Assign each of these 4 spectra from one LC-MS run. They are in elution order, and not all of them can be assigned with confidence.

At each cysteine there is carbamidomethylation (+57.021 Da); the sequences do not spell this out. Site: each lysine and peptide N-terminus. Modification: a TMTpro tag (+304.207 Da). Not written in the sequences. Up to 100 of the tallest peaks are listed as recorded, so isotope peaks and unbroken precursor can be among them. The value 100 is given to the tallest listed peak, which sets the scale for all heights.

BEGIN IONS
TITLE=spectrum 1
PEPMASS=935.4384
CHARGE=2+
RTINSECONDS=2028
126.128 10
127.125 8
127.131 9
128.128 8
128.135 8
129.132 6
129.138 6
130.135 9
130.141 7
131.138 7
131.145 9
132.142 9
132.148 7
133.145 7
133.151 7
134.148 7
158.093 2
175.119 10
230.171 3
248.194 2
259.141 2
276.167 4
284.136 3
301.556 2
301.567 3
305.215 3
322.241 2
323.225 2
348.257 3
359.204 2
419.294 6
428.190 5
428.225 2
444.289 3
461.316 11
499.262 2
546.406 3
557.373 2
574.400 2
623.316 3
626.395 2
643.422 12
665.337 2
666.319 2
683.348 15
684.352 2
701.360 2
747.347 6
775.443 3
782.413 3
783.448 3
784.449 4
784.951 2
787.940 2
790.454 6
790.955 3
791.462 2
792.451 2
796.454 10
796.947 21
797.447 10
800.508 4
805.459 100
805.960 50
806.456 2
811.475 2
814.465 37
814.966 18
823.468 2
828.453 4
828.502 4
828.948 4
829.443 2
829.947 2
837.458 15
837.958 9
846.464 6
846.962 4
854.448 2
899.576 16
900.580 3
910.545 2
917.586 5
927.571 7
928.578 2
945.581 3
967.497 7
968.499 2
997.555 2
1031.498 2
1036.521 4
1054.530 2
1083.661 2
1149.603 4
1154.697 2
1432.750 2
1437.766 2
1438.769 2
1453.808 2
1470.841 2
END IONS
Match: RLS[+79.9663]GGAVPSAS[+79.9663]M[+15.9949]TR
Confidence: likely
Not ruled out: RLS[+79.9663]GGAVPS[+79.9663]ASM[+15.9949]TR, unlikely
These differ only in where the modification sits.
Fragment assignments, taking the likeliest candidate:
643.422,b3-H3PO4
461.316,b1
175.119,y1
126.128,reporter ion
131.145,reporter ion
132.142,reporter ion
127.131,reporter ion
130.135,reporter ion
128.128,reporter ion
127.125,reporter ion
128.135,reporter ion
927.571,b7-H3PO4
133.145,reporter ion
131.138,reporter ion
130.141,reporter ion
132.148,reporter ion
133.151,reporter ion
134.148,reporter ion
747.347,y7-H3PO4
129.132,reporter ion
129.138,reporter ion
276.167,y2
828.502,b6-H3PO4
305.215,intact tag
546.406,a2
158.093,y1-NH3
557.373,b2-NH3
359.204,y3-CH4SO
259.141,y2-NH3
1031.498,y11-H3PO4
928.578,b7-H3PO4 M+1
574.400,b2

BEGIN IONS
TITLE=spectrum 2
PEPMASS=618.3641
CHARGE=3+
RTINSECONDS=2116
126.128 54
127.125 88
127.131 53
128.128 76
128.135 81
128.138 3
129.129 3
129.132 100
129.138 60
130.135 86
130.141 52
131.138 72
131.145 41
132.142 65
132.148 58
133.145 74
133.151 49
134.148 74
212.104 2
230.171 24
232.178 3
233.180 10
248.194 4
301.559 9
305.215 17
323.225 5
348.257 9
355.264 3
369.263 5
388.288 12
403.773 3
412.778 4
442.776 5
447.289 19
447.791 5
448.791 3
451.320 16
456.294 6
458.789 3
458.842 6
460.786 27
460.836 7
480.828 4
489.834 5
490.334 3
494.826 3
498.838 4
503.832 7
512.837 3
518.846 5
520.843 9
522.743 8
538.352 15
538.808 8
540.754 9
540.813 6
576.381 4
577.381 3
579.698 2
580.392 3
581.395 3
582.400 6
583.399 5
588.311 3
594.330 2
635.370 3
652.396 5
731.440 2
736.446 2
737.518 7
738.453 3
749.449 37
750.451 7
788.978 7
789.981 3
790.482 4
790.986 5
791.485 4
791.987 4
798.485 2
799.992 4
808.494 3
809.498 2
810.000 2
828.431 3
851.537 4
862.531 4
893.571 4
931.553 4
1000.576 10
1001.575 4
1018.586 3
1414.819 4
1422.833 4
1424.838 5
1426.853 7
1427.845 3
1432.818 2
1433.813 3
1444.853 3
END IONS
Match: KSS[+79.9663]LPNSK
Confidence: confident
Fragment assignments:
129.132,reporter ion
127.125,reporter ion
130.135,reporter ion
128.135,reporter ion
128.128,reporter ion
133.145,reporter ion
134.148,reporter ion
131.138,reporter ion
132.142,reporter ion
129.138,reporter ion
132.148,reporter ion
126.128,reporter ion
127.131,reporter ion
130.141,reporter ion
133.151,reporter ion
131.145,reporter ion
749.449,y4
447.289,b3-H3PO4^2+
305.215,intact tag
451.320,y1
538.352,y2
503.832,b4-H3PO4^2+
750.451,y4 M+1
737.518,b1
369.263,b1^2+
652.396,y3
447.791,b3-H3PO4^2+ M+1
931.553,y6-H3PO4
893.571,b3-H3PO4
862.531,y5
412.778,b2^2+
635.370,y3-NH3
1018.586,y7-H3PO4
403.773,b2-H2O^2+
128.138,reporter ion
129.129,reporter ion
731.440,y4-H2O

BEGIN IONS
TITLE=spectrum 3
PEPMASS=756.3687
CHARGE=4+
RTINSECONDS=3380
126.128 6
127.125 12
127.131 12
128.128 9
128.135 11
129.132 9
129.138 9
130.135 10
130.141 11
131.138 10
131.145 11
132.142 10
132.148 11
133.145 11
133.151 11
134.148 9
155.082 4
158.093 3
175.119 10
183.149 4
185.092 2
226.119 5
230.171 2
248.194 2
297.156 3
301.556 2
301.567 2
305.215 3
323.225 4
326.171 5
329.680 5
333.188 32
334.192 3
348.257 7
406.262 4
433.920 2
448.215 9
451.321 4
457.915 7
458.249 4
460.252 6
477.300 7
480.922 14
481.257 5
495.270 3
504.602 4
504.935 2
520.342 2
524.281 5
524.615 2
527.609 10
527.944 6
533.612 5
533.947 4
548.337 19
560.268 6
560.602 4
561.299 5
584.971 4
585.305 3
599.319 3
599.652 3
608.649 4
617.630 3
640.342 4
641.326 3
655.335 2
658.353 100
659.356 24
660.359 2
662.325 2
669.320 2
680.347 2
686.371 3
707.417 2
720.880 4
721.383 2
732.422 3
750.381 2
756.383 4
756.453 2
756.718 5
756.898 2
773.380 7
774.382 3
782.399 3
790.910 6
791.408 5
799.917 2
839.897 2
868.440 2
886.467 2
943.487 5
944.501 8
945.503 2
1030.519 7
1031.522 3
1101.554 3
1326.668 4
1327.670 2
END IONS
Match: TAAPSPDRRDS[+79.9663]ASPGAASGLDPLDSAR
Confidence: likely
Not ruled out: TAAPSPDRRDSAS[+79.9663]PGAASGLDPLDSAR, unlikely
These differ only in where the modification sits.
Fragment assignments, taking the likeliest candidate:
658.353,y6
333.188,y3
659.356,y6 M+1
548.337,b3
127.125,reporter ion
127.131,reporter ion
128.135,reporter ion
131.145,reporter ion
133.151,reporter ion
133.145,reporter ion
130.141,reporter ion
132.148,reporter ion
130.135,reporter ion
132.142,reporter ion
131.138,reporter ion
175.119,y1
129.138,reporter ion
129.132,reporter ion
128.128,reporter ion
448.215,y4
134.148,reporter ion
944.501,b7
773.380,y7
477.300,b2
1030.519,y10
457.915,b10^3+
126.128,reporter ion
943.487,y9
561.299,y5
226.119,internal-PGA
329.680,y6^2+
326.171,internal-LDP
155.082,internal-PG
720.880,b11-H3PO4^2+
458.249,b10^3+ M+1
640.342,y6-H2O
406.262,b1
1326.668,y14
686.371,b10^2+
641.326,y6-NH3
334.192,y3 M+1
158.093,y1-NH3
297.156,internal-PGAA
617.630,b15^3+
732.422,b5
305.215,intact tag
1031.522,y10 M+1
1101.554,y11
774.382,y7 M+1
660.359,y6 M+2
945.503,b7 M+1
839.897,b13-H2O^2+
1327.670,y14 M+1
520.342,a3
799.917,b13-H3PO4^2+
721.383,b11-H3PO4^2+ M+1
185.092,internal-PS
886.467,y8

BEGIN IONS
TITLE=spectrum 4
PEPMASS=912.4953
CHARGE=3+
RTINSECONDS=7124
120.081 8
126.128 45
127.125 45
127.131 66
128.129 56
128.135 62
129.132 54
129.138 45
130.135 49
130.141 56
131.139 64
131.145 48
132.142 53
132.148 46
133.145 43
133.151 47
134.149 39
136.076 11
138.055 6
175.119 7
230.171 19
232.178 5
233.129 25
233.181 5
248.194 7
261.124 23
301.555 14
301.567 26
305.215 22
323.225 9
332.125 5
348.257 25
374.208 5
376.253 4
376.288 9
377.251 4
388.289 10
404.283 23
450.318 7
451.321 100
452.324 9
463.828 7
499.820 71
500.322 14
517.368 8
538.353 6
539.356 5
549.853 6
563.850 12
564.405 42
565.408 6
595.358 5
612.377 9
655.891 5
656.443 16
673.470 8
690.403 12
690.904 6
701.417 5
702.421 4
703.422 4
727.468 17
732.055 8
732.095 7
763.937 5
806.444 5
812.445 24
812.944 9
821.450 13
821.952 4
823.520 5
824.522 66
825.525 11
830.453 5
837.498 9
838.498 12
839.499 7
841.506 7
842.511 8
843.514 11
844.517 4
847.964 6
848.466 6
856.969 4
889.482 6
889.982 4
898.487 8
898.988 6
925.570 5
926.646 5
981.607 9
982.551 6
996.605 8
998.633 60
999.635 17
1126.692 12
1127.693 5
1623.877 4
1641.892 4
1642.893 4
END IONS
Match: VIRPLDQPSS[+79.9663]FDATPYIK
Confidence: probable
Fragment assignments:
451.321,y1
499.820,b6^2+
824.522,y4
127.131,reporter ion
131.139,reporter ion
128.135,reporter ion
998.633,b6
130.141,reporter ion
128.129,reporter ion
129.132,reporter ion
132.142,reporter ion
130.135,reporter ion
131.145,reporter ion
133.151,reporter ion
132.148,reporter ion
129.138,reporter ion
126.128,reporter ion
127.125,reporter ion
133.145,reporter ion
564.405,y2
134.149,reporter ion
233.129,internal-PY-CO
404.283,b1
261.124,internal-PY
305.215,intact tag
999.635,b6 M+1
727.468,y3
656.443,b3-NH3
500.322,b6^2+ M+1
821.450,b12-H3PO4^2+
690.403,b10-H3PO4^2+
1126.692,b7
563.850,b7^2+
136.076,imm. Y
825.525,y4 M+1
981.607,b6-NH3
452.324,y1 M+1
612.377,b8^2+
376.288,a1
673.470,b3
517.368,b2
120.081,imm. F
996.605,y6
565.408,y2 M+1
690.904,b10-H3PO4^2+ M+1
374.208,internal-PYI
763.937,b11-H3PO4^2+
925.570,y5
1127.693,b7 M+1
655.891,b9^2+
856.969,b13-H3PO4^2+
1642.893,b12-H3PO4 M+1
821.952,b12-H3PO4^2+ M+1
1641.892,b12-H3PO4
377.251,b4-NH3^2+

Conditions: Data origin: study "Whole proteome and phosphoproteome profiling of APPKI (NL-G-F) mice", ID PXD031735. The sample comes from Mus musculus. Sample conditions: material: brain. For digestion, trypsin was used. The spectra come from Q Exactive HF, and fragmentation was by HCD.